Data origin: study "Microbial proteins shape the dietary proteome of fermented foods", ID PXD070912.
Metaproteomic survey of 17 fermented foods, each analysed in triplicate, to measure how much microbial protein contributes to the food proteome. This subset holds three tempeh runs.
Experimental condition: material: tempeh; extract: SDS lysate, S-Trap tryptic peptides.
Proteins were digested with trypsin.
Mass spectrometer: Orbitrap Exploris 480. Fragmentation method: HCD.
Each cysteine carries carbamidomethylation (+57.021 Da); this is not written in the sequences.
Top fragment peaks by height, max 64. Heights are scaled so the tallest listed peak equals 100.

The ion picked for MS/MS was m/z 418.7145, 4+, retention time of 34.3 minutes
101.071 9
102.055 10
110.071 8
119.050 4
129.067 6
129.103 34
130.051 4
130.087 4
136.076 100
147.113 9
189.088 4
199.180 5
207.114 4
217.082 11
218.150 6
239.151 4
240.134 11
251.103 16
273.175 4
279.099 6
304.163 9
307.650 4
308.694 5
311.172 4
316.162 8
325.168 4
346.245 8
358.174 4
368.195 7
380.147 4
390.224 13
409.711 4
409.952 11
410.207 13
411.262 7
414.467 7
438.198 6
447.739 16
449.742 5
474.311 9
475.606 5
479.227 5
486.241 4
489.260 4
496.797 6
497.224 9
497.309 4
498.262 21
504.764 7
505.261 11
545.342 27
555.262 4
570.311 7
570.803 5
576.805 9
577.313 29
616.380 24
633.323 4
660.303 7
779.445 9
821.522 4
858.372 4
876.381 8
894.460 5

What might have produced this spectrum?
QKAGEYTDYAAQKAK [0.99]

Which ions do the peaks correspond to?
imm Y 136.076 | y1-H2O 129.103 | y5 545.342 | y6 616.380 | y9^2 498.262 | internal DY-CO 251.103 | y8^2 447.739 | y7^2 390.224 | b2-NH3 240.134 | internal TD 217.082 | imm E 102.055 | y7 779.445 | y4 474.311 | y1 147.113 | a1 101.071 | b8-NH3 876.381 | y3 346.245 | b6-NH3 660.303 | b4-NH3 368.195 | internal DY 279.099 | internal AG 129.067 | y2 218.150 | b8-H2O^2 438.198 | y8 894.460 | y6^2 308.694 | internal TD-CO 189.088 | y1-NH3 130.087 | b2-H2O 239.151 | y9-H2O^2 489.260 | internal YTD 380.147 | b3-NH3 311.172 | y5^2 273.175